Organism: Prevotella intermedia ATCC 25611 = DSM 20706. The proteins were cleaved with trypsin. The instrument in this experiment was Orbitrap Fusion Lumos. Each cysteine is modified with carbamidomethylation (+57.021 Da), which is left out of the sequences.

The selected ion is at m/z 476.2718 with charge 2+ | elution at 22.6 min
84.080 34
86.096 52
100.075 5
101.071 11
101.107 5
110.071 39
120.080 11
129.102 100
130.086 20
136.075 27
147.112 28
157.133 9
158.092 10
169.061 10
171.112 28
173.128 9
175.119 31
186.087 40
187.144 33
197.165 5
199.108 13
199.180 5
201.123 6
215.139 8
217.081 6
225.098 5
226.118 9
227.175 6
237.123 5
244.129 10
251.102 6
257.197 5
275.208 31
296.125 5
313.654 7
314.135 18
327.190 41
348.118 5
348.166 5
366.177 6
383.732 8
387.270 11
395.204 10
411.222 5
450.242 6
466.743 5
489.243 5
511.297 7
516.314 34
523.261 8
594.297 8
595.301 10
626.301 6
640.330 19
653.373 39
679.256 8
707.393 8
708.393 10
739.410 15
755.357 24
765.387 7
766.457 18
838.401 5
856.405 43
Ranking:
1. GQLHEVIR [0.98]
Calculated mass: 950.5298 Da | Precursor error: -0.8 ppm | Explained intensity: 34% | Observed mass: 950.529 Da | Order taken from the database: G1-Q2, V6-I7
Fragment matches:
175.119: y1
387.270: y3
516.314: y4
653.373: y5
327.190: y5(2+)
766.457: y6
383.732: y6(2+)
186.087: b2
169.061: b2-NH3
158.092: a2
348.166: int. HEV-H2O
366.177: int. HEV
86.096: immonium L/I
101.071: immonium Q
110.071: immonium H